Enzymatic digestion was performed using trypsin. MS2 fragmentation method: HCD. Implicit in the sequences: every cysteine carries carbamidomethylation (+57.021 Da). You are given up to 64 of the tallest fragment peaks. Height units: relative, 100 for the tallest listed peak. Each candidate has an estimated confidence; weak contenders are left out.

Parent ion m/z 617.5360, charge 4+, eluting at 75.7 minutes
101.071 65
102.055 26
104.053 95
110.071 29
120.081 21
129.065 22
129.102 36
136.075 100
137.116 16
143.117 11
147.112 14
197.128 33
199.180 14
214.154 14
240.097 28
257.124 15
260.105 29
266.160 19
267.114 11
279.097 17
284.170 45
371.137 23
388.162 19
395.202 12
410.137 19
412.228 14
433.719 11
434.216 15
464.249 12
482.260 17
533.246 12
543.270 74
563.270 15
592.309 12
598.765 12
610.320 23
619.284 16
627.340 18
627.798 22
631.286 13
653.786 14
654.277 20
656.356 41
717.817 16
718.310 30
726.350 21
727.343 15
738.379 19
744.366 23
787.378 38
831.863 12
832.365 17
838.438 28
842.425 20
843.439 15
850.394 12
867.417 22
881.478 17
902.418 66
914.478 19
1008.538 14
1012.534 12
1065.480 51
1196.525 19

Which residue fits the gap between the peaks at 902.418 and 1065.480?
Here the gap is 163.062, a match for tyrosine (Y) with its residue mass of 163.063.

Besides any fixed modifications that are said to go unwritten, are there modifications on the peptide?
None to report.

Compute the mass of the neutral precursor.
It comes to 2466.115 Da, via (m/z − 1.00728) × 4.

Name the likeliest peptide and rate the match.
QLKEQQEMQQMYDMIMQHK
ID confidence: 0.99

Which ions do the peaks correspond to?
imm(Y) 136.08, imm(M) 104.05, y4 543.27, y7 902.42, a1 101.07, y8 1065.48, y2 284.17, y5 656.36, y1-H2O 129.10, y11-NH3 2+ 718.31, int. MQ 260.11, imm(H) 110.07, imm(E) 102.06, b5-NH3 610.32, b7-NH3 867.42, y10-NH3 2+ 654.28, y9 1196.53, b6-NH3 738.38, y2-H2O 266.16, int. MYD 410.14, int. MQQ 388.16, b5 627.34, b4-NH3 482.26, int. YD 279.10, b13-H2O 2+ isotope 832.37, y11-H2O 2+ 717.82, b9-H2O 2+ 563.27, int. QQ 257.12, b7-NH3 2+ 434.22, a2 214.15, y3 412.23, y10-H2O 2+ 653.79, y1 147.11, y8 2+ 533.25, y3-NH3 395.20, b13-H2O 2+ 831.86, y9 2+ 598.77, b7-H2O 2+ 433.72

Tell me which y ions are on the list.
y1, y2, y3, y4, y5, y7, y8 and y9.

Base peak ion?
Peak at m/z 136.075, assigned imm(Y): the immonium ion of tyrosine.